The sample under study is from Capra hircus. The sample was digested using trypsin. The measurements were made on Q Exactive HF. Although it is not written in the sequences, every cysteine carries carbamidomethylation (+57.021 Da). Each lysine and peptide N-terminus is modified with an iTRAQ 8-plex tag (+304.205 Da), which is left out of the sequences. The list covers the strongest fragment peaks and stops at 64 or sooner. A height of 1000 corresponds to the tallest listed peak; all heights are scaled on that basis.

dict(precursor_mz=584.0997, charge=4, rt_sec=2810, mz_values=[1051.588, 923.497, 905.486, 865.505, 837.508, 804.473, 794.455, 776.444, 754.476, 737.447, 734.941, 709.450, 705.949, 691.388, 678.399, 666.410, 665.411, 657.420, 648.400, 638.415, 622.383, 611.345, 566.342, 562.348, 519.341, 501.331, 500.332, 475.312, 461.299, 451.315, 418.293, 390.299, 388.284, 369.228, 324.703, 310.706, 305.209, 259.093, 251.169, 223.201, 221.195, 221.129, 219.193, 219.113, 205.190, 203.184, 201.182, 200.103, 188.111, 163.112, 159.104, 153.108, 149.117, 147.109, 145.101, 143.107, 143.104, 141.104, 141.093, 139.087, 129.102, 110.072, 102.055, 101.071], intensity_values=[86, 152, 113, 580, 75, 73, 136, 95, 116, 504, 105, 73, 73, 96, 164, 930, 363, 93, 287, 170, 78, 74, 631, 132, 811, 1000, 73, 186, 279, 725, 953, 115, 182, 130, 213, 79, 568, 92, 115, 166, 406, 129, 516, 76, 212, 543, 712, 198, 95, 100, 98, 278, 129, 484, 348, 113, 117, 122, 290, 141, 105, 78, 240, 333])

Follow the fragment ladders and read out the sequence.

The 4+ precursor ion, m/z 584.0997, has neutral mass 2332.370 Da.

Start at 19.018 (water plus a proton) and follow the y series from the C-terminus:
y1 451.315: +432.297 = K(+304.21)
y2 566.342: +115.027 = D
y3 665.411: +99.069 = V
y4 794.455: +129.044 = E
y5 923.497: +129.042 = E
Taking the last y ion from MH+ leaves 1409.88 = a stretch of undetermined residues

b ladder (N-terminus first), start = proton (1.007):
b1 418.293: +417.286 = L/I with the terminal +304.21
b2 519.341: +101.048 = T
b3 666.410: +147.069 = F
b4 737.447: +71.037 = A
b5 865.505: +128.058 = Q

Joining the ladders at b 865.505 and y 923.497: 545.38 = a gap (could be K(+304.21) + L/I, in either order)

From these steps alone: LTFAQ[545.38 Da]EEVDK. Leu and Ile weigh the same, so both are written L.

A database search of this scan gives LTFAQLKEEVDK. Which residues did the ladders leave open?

- LK[+304.2054]: calculated 545.384, observed 545.38
The whole peptide comes to 2332.377 Da, against 2332.370 measured.

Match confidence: confident, 99%
Peaks accounted for:
451.32,y1
566.34,y2
665.41,y3
794.46,y4
923.50,y5
678.40,y6++
734.94,y7++
418.29,b1
519.34,b2
666.41,b3
737.45,b4
865.51,b5
705.95,b7++
776.44,y4-H2O
905.49,y5-H2O
501.33,b2-H2O
648.40,b3-H2O
390.30,a1
638.42,a3
709.45,a4
837.51,a5
200.10,internal AQ
219.11,internal FA
259.09,internal EE
562.35,internal KE
691.39,internal KEE
804.47,internal LKEE
101.07,imm Q
102.06,imm E
305.21,intact tag